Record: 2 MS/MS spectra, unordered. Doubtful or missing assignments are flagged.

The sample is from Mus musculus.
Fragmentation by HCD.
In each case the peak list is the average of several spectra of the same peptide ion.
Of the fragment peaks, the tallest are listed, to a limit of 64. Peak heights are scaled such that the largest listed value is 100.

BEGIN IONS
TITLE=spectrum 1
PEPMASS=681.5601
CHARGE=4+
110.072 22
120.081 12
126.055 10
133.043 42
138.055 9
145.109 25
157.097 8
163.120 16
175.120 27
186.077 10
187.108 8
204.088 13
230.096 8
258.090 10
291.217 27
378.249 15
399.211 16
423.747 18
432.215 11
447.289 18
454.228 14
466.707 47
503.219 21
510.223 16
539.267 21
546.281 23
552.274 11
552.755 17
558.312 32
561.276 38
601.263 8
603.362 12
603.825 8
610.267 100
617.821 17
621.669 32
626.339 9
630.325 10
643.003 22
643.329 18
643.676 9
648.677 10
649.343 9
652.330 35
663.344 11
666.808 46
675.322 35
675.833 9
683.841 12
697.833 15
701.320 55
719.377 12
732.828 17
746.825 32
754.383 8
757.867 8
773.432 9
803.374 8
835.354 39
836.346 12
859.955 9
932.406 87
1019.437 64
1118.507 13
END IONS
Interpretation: (itraq4)-RSTS(ph)PHDVDLC(cam)LVSPC(cam)EFSHR [likely]; (itraq4)-RS(ph)TSPHDVDLC(cam)LVSPC(cam)EFSHR [unlikely]; (itraq4)-RST(ph)SPHDVDLC(cam)LVSPC(cam)EFSHR [unlikely]
Assigned peaks (top candidate):
- 110.072: immonium H
- 120.081: immonium F
- 133.043: immonium C(cam)
- 145.109: whole tag
- 175.120: y1
- 187.108: int VS
- 230.096: int PC(cam)-CO
- 258.090: int PC(cam)
- 399.211: y3
- 454.228: b7-H3PO4 2+
- 466.707: y7 2+
- 503.219: b7 2+
- 510.223: y8 2+
- 546.281: y4
- 552.755: b8 2+
- 558.312: b4-H3PO4
- 561.276: b9-H3PO4 2+
- 601.263: b9-H2O 2+
- 610.267: b9 2+
- 617.821: b10-H3PO4 2+
- 666.808: b10 2+
- 675.322: y5
- 697.833: b11-H3PO4 2+
- 746.825: b11 2+
- 754.383: b12-H3PO4 2+
- 803.374: b12 2+
- 835.354: y6
- 836.346: y6 isotope
- 932.406: y7
- 1019.437: y8
- 1118.507: y9

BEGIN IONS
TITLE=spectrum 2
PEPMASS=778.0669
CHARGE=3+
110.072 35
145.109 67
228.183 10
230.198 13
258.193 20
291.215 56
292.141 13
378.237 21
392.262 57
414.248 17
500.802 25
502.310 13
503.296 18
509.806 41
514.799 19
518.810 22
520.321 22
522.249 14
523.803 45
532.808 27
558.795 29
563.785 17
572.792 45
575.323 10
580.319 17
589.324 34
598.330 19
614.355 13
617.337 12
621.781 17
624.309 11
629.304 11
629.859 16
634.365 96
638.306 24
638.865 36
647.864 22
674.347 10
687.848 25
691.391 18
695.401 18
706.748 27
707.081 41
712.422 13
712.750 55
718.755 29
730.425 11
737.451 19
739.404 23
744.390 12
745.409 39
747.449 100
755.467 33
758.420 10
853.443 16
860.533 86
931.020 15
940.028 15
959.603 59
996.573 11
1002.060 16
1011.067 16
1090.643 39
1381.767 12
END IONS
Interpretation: (itraq4)-ISS(ph)K(itraq4)S(ph)PGHMVILNQTK(itraq4) [possible]; (itraq4)-IS(ph)SK(itraq4)S(ph)PGHMVILNQTK(itraq4) [unlikely]
Assigned peaks (top candidate):
- 110.072: immonium H
- 145.109: whole tag
- 230.198: a1
- 258.193: b1
- 291.215: y1
- 292.141: int PGH
- 392.262: y2
- 414.248: b3-H3PO4
- 502.310: y3-H2O
- 503.296: y3-NH3
- 520.321: y3
- 522.249: int PGHMV
- 572.792: b8-H3PO4 2+
- 614.355: y9 2+
- 617.337: y4-NH3
- 621.781: b8 2+
- 634.365: y4
- 638.306: b9-H3PO4 2+
- 687.848: b10-H3PO4 2+
- 691.391: y11 2+
- 730.425: y5-NH3
- 744.390: b11-H3PO4 2+
- 745.409: p-H3PO4 3+
- 747.449: y5
- 853.443: b5-H3PO4
- 860.533: y6
- 959.603: y7
- 1090.643: y8
- 1381.767: y11